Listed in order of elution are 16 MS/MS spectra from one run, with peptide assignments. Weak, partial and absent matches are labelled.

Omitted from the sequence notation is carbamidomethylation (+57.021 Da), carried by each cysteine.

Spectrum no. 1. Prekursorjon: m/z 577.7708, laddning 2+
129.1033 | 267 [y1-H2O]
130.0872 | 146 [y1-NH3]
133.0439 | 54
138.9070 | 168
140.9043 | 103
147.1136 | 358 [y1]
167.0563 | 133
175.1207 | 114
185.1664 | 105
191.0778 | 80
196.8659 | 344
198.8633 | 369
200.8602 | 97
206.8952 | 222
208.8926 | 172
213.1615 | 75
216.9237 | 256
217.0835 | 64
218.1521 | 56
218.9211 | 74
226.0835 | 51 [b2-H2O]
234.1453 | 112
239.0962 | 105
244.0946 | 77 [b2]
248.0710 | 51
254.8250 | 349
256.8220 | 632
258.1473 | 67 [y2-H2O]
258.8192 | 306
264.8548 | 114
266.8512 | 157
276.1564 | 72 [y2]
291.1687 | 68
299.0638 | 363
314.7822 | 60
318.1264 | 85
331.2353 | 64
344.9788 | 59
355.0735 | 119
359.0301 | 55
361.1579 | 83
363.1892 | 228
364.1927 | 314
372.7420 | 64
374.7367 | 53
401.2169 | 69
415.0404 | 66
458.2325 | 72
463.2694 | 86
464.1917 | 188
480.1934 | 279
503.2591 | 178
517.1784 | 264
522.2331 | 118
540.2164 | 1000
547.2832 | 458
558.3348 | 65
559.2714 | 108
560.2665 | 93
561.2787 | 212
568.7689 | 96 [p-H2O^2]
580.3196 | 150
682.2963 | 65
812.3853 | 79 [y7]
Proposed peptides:
- ENVAKEDAEK, carrying a sodium ion in place of a proton (+21.982 Da) at an undetermined site 40%
Neutral mass: 1153.527 Da

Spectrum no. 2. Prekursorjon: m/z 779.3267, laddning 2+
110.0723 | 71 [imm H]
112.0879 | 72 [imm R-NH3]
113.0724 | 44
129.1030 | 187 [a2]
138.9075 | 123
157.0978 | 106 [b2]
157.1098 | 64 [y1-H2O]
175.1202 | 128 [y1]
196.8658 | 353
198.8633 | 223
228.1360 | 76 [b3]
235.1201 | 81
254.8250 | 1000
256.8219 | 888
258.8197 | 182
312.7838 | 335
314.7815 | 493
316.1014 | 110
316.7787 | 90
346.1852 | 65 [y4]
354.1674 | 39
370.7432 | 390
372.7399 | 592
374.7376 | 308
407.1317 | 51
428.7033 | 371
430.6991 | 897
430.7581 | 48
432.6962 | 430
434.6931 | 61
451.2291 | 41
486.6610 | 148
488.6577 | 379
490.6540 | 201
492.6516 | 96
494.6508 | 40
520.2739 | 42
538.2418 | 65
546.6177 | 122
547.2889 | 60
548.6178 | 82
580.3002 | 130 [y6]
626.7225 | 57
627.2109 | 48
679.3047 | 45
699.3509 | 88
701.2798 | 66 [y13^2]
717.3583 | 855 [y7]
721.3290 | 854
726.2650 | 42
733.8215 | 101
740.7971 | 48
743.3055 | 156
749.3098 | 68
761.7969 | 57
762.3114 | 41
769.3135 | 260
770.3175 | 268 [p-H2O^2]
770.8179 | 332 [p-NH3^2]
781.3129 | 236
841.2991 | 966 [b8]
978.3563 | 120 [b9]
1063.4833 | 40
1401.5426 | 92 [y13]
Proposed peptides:
- GVAMNACDHPHGGGR plus a sodium ion in place of a proton (+21.982 Da), site not determined 40%
Neutral mass: 1556.639 Da

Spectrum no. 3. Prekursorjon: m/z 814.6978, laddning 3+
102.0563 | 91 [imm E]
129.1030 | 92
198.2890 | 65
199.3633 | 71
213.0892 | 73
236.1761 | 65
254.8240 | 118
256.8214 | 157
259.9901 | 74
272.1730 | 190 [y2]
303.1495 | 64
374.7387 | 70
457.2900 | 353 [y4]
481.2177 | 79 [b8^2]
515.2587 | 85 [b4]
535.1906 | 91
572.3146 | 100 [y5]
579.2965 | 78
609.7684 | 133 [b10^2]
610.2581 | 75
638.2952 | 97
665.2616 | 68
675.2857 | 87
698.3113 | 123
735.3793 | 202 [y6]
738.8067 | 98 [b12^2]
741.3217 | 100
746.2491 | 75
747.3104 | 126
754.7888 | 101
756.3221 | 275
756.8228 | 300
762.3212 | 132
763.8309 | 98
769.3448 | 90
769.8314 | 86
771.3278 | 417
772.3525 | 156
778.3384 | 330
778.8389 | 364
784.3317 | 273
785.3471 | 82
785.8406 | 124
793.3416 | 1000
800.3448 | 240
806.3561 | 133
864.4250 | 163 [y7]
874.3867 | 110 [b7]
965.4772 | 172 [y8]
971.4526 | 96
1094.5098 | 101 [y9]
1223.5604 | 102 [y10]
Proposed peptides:
- KRDDTEESQEEETEYDGKPR as its M+1 isotope 98%
Calculated mass: 2440.0626 Da | Neutral mass: 2441.072 Da (M+1 peak)

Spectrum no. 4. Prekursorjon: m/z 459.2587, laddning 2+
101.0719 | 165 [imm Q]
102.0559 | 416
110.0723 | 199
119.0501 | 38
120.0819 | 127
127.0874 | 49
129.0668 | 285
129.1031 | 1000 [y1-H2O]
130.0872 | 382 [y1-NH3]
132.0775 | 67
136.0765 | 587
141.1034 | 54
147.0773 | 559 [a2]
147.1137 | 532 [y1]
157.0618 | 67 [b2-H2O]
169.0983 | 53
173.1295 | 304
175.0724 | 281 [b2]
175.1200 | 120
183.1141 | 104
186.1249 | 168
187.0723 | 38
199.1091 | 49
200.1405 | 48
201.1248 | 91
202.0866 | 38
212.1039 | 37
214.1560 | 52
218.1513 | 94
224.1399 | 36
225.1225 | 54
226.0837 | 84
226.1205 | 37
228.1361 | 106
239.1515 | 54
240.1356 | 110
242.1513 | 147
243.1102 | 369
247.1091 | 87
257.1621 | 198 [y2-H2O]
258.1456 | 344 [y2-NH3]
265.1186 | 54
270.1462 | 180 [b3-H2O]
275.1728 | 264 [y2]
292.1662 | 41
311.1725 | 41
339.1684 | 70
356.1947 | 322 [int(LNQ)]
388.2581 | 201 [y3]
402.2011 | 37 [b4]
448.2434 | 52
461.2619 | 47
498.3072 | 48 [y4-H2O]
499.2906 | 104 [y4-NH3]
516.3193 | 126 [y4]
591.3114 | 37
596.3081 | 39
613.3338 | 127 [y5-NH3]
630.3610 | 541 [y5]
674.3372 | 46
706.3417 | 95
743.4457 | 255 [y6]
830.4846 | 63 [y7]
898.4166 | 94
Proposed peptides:
- SSLNQIQK 99%
Calculated mass: 916.4978 Da | Mass error: +5.5 ppm | Neutral mass: 916.503 Da

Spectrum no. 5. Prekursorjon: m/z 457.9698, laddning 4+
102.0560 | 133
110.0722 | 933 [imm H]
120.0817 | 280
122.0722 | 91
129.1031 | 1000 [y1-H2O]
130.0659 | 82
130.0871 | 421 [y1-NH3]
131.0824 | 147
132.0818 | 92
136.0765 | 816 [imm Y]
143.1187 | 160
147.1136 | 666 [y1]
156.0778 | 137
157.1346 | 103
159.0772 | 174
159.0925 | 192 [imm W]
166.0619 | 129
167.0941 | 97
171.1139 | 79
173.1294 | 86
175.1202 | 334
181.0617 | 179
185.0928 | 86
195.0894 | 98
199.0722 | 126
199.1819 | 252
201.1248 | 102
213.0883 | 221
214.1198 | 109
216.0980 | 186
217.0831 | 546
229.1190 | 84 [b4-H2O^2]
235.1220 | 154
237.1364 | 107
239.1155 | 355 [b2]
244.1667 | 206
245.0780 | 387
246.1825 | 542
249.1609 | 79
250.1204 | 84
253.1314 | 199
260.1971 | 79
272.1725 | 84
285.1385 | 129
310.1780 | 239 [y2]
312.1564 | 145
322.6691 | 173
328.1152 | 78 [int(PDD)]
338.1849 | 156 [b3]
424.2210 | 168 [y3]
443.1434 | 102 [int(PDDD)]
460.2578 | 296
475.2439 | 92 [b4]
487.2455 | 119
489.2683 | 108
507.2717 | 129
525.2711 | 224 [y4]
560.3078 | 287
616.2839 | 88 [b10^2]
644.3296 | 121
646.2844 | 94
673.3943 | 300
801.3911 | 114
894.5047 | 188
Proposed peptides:
- THVHWKPDDDATNYK as its M+2 isotope 99%
Calculated mass: 1825.8384 Da | Neutral mass: 1827.850 Da (M+2 peak)

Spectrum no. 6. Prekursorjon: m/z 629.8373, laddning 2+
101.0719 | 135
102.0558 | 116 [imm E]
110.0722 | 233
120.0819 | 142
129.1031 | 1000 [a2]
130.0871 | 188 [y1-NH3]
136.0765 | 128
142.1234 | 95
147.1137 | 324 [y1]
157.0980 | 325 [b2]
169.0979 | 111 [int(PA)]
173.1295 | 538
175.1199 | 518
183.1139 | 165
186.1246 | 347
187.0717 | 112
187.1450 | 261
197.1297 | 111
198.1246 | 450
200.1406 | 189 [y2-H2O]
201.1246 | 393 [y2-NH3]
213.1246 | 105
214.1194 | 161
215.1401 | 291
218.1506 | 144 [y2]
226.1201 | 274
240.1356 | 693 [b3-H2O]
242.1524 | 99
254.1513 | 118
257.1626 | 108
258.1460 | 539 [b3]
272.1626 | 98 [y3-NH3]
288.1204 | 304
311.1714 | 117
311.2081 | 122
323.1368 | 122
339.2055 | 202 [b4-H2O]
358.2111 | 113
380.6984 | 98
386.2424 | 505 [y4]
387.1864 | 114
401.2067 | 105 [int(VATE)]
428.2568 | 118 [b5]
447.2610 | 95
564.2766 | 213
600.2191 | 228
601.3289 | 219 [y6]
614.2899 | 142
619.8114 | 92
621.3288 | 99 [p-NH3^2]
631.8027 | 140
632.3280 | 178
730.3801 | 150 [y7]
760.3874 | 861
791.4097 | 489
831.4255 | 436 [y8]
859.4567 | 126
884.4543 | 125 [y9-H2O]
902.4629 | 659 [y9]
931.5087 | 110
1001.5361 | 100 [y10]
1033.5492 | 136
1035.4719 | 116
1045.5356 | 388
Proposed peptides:
- GVTVATETNPAAK 99%
Calculated mass: 1257.6565 Da | Mass error: +2.8 ppm | Neutral mass: 1257.660 Da

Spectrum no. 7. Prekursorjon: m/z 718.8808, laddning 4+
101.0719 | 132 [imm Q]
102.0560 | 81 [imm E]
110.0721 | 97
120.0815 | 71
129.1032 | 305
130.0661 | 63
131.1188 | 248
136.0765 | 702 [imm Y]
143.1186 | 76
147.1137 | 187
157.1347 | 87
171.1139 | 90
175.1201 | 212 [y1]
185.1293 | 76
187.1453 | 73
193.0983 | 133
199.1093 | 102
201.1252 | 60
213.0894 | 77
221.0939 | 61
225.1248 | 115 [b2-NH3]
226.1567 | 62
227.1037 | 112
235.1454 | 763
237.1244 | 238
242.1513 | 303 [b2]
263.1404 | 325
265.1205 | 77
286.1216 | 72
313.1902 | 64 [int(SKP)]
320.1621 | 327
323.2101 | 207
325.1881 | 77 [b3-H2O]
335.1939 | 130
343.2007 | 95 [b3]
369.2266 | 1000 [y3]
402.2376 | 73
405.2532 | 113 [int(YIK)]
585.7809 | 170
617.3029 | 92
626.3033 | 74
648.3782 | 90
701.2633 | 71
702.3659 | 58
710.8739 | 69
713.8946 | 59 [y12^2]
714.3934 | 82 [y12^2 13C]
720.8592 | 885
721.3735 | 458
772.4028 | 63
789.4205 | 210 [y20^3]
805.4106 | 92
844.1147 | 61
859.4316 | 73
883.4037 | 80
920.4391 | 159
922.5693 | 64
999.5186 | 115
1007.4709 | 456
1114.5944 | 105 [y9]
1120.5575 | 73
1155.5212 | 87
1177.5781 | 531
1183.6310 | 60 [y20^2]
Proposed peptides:
- LQTYPEEQQISKPSKPEYIKDPPR as its M+1 isotope 85%
Calculated mass: 2870.4814 Da | Neutral mass: 2871.494 Da (M+1 peak)

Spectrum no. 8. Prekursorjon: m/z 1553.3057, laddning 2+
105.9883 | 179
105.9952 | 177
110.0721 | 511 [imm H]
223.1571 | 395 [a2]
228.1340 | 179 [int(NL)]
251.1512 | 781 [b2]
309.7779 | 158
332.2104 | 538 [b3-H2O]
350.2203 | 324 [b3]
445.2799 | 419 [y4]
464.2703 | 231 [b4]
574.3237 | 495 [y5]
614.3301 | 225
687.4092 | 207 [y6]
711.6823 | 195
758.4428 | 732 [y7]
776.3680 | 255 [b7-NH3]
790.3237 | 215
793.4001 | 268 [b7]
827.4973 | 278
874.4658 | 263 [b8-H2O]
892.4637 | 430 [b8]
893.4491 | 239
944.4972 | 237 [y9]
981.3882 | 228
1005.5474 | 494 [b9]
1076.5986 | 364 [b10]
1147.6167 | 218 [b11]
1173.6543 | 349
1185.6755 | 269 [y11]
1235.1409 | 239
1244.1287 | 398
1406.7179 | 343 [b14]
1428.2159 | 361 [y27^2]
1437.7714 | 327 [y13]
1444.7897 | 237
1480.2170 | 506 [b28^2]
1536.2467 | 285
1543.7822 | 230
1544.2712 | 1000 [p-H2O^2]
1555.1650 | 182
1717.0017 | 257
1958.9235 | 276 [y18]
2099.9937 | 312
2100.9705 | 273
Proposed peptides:
- HLVNNNTVIAASGN[Deamidated]FDHDKLADAIEANLK 60%
- HLVNNNTVIAASGNFDHDKLADAIEANLK as its M+1 isotope 30%
Neutral mass: 3104.597 Da

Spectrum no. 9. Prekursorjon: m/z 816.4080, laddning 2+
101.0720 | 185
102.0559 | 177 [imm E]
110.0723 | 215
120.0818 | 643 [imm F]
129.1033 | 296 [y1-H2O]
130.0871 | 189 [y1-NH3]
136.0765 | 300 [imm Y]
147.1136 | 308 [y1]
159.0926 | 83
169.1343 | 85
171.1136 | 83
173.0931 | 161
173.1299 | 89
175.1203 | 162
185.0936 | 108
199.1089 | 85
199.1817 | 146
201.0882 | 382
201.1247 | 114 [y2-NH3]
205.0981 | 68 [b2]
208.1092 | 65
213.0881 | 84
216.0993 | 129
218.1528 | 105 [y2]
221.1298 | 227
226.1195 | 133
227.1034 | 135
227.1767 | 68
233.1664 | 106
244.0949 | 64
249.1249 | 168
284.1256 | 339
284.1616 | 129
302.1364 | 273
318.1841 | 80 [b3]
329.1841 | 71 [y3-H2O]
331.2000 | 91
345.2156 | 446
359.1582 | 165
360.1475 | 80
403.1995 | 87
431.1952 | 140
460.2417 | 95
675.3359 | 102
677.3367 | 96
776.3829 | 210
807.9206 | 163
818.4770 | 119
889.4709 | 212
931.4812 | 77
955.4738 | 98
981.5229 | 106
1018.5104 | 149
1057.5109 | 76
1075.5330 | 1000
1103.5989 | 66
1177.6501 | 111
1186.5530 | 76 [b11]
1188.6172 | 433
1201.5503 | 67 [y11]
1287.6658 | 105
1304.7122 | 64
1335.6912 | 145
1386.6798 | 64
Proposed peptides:
- FGLLNDAYNGVVEAK and a sodium ion in place of a proton (+21.982 Da), position not fixed by the fragments 40%
Neutral mass: 1630.801 Da

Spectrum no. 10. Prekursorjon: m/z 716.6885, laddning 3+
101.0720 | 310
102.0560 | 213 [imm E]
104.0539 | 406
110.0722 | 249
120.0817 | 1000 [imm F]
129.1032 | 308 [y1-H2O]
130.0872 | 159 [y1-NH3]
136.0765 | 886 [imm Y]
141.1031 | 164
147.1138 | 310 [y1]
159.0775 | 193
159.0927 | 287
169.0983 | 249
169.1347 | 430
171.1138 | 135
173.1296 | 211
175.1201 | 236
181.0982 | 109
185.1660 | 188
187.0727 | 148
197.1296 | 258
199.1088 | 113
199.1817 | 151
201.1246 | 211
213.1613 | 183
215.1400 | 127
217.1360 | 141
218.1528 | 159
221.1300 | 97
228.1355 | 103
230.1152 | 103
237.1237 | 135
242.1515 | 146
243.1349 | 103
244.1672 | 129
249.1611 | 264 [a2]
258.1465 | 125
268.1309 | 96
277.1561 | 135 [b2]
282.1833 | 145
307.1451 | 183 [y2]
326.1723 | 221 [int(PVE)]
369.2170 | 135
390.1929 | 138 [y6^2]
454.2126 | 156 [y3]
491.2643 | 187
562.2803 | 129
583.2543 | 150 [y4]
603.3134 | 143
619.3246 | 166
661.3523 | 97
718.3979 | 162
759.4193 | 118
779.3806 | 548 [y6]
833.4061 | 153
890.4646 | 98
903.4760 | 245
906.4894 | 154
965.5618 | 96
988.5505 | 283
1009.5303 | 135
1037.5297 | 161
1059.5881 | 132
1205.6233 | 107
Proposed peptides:
- LYEGVNYSIESIPVEFCK as its M+1 isotope 90%
Calculated mass: 2146.0293 Da | Neutral mass: 2147.044 Da (M+1 peak)

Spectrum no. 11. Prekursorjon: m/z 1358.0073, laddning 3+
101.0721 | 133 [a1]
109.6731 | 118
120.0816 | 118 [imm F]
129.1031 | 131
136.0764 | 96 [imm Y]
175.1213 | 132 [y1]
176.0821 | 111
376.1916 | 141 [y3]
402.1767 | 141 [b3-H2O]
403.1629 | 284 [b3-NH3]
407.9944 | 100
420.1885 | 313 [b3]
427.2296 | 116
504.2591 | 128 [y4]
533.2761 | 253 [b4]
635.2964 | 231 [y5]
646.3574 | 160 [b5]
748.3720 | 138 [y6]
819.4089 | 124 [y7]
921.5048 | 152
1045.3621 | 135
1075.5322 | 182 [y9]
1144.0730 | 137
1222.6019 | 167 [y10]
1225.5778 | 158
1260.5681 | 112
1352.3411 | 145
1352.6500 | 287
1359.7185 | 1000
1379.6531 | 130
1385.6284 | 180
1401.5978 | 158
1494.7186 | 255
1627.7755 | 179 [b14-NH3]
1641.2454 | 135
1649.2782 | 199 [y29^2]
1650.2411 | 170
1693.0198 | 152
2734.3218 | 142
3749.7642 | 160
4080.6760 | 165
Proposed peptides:
- QYQIIKPDATDEEIKAVVEDGSQQYFQQALMQSNR as its M+1 isotope 90%
Calculated mass: 4069.9691 Da | Neutral mass: 4071.000 Da (M+1 peak)

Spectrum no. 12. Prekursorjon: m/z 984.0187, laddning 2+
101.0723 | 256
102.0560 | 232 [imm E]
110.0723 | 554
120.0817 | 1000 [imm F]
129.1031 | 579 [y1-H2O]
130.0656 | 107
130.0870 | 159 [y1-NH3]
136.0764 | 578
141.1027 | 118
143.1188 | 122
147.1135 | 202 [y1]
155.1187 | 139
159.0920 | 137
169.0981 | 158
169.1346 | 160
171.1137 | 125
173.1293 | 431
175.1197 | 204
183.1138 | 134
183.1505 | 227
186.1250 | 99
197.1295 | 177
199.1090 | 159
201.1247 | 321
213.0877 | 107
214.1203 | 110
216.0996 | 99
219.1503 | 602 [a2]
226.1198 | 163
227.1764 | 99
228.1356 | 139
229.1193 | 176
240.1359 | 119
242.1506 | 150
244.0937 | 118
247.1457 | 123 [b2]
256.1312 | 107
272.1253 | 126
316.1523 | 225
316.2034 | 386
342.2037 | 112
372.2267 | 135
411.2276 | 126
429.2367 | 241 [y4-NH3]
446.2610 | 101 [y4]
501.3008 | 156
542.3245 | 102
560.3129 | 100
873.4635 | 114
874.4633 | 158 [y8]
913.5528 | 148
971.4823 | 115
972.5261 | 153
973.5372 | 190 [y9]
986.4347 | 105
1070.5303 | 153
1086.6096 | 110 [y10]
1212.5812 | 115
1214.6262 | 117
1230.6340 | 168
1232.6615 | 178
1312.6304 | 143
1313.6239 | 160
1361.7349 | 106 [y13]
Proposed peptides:
- VFNDEGAFIVALEN[Deamidated]GEIK as its M+1 isotope 50%
- LSLDLINEMTYTNNVVK 20%
Neutral mass: 1966.023 Da (M+1 peak)

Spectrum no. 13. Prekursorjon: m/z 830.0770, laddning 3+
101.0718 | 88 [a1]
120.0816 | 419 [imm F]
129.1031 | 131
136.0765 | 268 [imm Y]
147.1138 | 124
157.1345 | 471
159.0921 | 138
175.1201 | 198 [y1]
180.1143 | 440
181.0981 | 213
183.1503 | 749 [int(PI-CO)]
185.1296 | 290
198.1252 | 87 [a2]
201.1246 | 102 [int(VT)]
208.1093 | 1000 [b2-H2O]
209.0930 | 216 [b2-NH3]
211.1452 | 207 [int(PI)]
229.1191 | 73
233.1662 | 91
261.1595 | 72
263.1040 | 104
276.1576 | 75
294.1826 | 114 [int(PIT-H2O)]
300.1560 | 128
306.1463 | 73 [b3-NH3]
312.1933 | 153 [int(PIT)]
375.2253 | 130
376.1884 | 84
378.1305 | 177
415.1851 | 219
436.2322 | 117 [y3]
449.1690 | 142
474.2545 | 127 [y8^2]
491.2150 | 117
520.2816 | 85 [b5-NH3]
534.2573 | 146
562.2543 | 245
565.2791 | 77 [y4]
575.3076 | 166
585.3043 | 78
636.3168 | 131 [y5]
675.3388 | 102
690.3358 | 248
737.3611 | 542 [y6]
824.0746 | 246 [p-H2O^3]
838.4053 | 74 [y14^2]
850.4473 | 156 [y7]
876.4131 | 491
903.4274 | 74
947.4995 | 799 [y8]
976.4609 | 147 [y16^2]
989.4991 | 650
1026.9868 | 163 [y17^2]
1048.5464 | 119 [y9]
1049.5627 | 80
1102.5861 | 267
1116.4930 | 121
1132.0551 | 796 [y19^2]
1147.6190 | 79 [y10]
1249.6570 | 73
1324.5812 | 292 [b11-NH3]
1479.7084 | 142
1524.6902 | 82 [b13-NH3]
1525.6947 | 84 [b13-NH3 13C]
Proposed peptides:
- QPPITFELYDDVTPITAENFR plus a sodium ion in place of a proton (+21.982 Da), site not determined 90%
Neutral mass: 2487.209 Da

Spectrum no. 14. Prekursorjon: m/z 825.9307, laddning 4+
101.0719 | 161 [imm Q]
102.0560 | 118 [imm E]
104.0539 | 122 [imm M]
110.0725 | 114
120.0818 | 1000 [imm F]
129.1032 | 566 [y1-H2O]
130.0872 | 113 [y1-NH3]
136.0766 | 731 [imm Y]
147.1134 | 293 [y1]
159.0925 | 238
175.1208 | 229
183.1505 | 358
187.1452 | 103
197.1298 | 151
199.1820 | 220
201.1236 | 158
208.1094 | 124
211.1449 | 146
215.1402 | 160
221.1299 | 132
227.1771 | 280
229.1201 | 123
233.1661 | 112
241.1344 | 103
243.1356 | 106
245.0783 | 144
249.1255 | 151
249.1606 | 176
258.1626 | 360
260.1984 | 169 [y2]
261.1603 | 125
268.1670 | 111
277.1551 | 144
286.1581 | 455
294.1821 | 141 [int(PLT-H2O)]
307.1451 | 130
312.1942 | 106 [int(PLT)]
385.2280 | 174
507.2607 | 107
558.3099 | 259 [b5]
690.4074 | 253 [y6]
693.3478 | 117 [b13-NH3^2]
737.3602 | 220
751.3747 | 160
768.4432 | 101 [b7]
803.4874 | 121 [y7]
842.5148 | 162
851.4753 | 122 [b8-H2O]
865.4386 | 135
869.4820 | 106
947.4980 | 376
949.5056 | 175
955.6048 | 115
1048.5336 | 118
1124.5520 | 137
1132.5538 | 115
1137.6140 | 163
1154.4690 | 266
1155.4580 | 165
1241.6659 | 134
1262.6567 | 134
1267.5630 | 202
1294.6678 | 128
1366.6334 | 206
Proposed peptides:
- KQGMLPLTFADEADYDKISSGDLLTTIDLK as its M+2 isotope 60%
Neutral mass: 3299.694 Da (M+2 peak)

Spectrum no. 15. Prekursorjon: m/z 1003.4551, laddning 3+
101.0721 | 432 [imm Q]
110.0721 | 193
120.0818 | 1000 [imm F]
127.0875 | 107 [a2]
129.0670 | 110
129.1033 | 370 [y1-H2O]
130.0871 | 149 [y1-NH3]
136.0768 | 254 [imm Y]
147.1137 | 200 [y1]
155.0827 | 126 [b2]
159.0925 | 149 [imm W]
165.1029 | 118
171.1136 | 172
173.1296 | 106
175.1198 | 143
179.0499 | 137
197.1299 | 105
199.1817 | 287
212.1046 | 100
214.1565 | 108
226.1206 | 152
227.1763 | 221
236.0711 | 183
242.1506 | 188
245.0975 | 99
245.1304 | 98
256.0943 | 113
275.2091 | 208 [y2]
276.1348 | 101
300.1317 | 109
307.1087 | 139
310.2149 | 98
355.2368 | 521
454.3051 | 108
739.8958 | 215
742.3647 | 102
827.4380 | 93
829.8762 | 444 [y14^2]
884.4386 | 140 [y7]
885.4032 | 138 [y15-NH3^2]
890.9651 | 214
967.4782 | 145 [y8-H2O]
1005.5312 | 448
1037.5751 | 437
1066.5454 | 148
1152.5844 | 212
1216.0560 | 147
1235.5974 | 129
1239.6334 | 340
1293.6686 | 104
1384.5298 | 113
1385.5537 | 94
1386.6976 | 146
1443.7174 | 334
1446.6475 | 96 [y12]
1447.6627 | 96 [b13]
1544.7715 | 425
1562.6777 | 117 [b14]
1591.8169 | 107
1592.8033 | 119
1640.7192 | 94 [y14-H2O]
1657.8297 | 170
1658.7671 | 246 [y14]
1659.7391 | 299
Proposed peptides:
- GPTNFGWDSIFQPN[Deamidated]GFEQTYAEMDKK 55%
Neutral mass: 3007.343 Da

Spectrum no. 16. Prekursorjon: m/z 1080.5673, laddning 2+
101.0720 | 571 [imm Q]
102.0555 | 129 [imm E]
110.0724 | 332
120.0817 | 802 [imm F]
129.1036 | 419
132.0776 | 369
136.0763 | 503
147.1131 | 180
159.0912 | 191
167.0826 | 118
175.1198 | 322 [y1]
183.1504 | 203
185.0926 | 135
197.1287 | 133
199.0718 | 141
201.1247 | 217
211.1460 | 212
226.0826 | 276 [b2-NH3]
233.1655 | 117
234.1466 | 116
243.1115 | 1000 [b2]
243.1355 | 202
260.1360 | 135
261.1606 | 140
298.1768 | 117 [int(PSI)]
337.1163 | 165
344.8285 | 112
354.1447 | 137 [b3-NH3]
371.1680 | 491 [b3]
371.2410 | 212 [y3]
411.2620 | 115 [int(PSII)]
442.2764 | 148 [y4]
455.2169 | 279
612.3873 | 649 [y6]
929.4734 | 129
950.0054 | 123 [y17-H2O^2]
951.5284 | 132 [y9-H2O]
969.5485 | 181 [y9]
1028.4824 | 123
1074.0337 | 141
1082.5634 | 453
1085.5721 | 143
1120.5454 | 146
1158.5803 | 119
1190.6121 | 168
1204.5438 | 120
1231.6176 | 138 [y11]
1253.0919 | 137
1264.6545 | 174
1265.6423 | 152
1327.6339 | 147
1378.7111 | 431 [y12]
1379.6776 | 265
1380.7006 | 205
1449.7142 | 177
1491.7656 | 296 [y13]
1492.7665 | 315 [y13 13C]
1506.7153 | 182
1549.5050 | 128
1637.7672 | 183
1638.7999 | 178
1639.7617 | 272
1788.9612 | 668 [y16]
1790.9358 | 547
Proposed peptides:
- NQQPSIIFFDEIDGLAPVR as its M+1 isotope 99%
Calculated mass: 2158.1059 Da | Neutral mass: 2159.120 Da (M+1 peak)

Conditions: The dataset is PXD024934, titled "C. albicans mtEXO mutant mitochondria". Origin (species): Candida albicans. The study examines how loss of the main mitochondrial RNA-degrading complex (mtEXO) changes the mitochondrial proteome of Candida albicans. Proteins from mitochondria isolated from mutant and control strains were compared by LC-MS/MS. Sample conditions: material: isolated mitochondria; extract: FASP trypsin digest. Protein digestion was performed with trypsin. Instrument used: LTQ Orbitrap Elite. Fragmentation used: HCD.